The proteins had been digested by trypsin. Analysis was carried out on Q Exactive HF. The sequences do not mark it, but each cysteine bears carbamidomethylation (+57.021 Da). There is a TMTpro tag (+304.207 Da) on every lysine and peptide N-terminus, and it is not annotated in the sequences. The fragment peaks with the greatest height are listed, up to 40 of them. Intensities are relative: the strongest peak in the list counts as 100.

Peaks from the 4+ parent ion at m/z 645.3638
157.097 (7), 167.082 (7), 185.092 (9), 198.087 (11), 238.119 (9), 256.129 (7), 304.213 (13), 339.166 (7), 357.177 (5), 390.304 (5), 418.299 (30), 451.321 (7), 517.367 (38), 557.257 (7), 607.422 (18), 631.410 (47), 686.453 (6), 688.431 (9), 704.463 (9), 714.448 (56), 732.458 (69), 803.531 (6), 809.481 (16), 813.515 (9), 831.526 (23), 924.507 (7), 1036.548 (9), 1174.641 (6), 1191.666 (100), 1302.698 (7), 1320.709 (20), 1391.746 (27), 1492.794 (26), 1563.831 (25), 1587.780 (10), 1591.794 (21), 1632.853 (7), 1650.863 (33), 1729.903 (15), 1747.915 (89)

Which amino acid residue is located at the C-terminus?
R = arginine.

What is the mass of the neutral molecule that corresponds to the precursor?
Neutral mass: 2577.426 Da; formula: (m/z − 1.00728) × 4.

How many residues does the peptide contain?
19 residues long.

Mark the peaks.
y2 607.422; y2^2 304.213; y4 809.481; y5 924.507; y8 1191.666; y9 1320.709; y10 1391.746; y11 1492.794; y12 1563.831; y13 1650.863; y14 1747.915; b1 418.299; b2 517.367; b3 631.410; b4 732.458; b5 831.526; y8-NH3 1174.641; y9-H2O 1302.698; y13-H2O 1632.853; y14-H2O 1729.903; b4-H2O 714.448; b5-H2O 813.515; a1 390.304; a4 704.463; a5 803.531; internal-PS-CO 157.097; internal-PS-H2O 167.082; internal-PS 185.092; internal-PSA-H2O 238.119; internal-PSA 256.129; internal-PSAT 357.177; internal-PSATAE 557.257

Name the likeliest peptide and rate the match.
  LVNTVPSATAEPAVDSDKR | 99%

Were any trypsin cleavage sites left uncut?
missed=1; after K18.